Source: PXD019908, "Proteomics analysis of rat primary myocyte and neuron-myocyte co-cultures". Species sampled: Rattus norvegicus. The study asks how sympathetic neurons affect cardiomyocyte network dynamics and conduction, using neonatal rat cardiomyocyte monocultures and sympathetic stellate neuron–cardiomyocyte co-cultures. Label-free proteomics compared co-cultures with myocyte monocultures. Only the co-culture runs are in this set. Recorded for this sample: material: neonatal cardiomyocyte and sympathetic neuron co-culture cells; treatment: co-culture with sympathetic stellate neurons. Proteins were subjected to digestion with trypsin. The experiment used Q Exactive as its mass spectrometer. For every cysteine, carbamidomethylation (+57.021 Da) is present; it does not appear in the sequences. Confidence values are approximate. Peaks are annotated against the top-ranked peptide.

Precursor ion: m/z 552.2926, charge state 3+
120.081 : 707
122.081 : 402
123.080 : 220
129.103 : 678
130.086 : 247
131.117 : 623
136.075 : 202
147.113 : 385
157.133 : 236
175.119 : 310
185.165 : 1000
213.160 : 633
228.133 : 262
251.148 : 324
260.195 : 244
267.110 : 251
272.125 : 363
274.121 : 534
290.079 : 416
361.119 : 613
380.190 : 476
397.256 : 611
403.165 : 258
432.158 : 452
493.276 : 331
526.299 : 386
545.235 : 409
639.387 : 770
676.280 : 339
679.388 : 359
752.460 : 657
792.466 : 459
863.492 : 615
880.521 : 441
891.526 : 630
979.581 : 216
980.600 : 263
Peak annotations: y1 147.113, y2 260.195, y3 397.256, y4 526.299, y5 639.387, y6 752.460, y7 880.521, y8 979.581, b2 274.121, b3 403.165, b5 545.235, b6 676.280, y1-18 129.103, y1-17 130.086, y7-17 863.492, internal EAA 272.125, internal CEA 361.119, internal LEH 380.190, internal ILEH 493.276
First choice: LCEAAMVQILEHLK
Estimated confidence: almost certain
Other candidates: nothing close
PTMs: only the fixed ones | Elemental formula: C72H123N19O21S2 | Theoretical neutral mass: 1653.8582 Da | Mass error: -1.4 ppm | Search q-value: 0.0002 | Precursor neutral mass: 1653.856 Da | Residues the ladder does not order: L1-C2